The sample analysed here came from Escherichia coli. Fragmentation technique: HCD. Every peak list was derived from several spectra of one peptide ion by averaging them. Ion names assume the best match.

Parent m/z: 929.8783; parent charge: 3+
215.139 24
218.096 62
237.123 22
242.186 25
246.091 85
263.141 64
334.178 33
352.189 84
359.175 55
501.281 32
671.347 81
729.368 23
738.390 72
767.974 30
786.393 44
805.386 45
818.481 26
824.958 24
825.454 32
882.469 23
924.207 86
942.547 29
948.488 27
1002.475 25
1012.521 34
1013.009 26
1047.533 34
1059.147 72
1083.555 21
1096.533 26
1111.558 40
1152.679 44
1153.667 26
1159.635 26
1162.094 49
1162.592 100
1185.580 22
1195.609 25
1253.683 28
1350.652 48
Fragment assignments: 671.347 -> b(6) | 767.974 -> y(13)^2 | 818.481 -> b(15)^2 | 924.207 -> parent-NH3^3 | 942.547 -> y(8) | 1059.147 -> y(19)^2 | 1152.679 -> y(10) | 1153.667 -> y(10) 13C | 1253.683 -> b(12)
Peptide: RATINDIGGILELIRPLEQQGILVR
Match probability: 0.60
Runners-up: none found